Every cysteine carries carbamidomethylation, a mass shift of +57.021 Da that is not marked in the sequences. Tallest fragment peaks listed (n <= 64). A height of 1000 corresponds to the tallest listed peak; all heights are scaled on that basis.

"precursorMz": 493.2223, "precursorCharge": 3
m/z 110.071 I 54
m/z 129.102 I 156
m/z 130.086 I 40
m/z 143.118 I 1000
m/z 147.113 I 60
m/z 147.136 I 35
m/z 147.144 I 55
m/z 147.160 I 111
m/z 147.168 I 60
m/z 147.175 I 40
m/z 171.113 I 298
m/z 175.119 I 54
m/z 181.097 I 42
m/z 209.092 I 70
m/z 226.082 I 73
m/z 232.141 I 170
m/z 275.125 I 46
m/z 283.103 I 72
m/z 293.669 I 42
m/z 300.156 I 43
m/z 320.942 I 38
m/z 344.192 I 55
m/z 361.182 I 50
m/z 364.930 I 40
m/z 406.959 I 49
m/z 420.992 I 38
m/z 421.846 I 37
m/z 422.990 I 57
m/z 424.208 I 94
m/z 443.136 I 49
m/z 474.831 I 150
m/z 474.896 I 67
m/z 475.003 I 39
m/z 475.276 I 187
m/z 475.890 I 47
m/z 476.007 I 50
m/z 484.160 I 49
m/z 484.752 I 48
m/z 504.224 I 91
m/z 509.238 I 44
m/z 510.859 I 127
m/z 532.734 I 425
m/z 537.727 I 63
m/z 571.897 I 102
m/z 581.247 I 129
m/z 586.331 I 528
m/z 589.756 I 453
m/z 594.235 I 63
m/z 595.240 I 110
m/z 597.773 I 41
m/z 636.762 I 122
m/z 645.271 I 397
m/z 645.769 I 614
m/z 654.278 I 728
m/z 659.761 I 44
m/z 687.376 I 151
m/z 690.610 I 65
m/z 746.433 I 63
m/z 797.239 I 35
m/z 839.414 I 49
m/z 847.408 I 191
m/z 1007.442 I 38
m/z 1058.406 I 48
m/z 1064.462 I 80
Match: AVENGCCTPKEGR
How sure: very strong
Modified residues: only the fixed ones
Calculated monoisotopic mass: 1476.6449 Da
Mass error: +0.1 ppm
Explained intensity: 67%
Cleavages seen: 10 of 12
Measured neutral mass: 1476.645 Da
Peak assignments: 143.118: a2 | 171.113: b2 | 175.119: y1 | 181.097: y3(2+) | 232.141: y2 | 293.669: y5(2+) | 300.156: b3 | 344.192: y6(2+) | 361.182: y3 | 424.208: y7(2+) | 504.224: y8(2+) | 532.734: y9(2+) | 581.247: y10-NH3(2+) | 586.331: y5 | 589.756: y10(2+) | 645.271: y11-H2O(2+) | 645.769: y11-NH3(2+) | 654.278: y11(2+) | 687.376: y6 | 847.408: y7 | 1007.442: y8 | 1064.462: y9

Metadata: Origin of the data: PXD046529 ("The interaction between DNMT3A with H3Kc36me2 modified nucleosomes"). Sample species: Homo sapiens. Recorded for this sample: material: recombinant DNMT3A1 (1-427) in complex with H3Kc36me2 nucleosomes; treatment: EDC/sulfo-NHS cross-linking; extract: gel bands above DNMT3A1 1-427, tryptic digest. For digestion, trypsin was used. Data were collected on Orbitrap Fusion Lumos.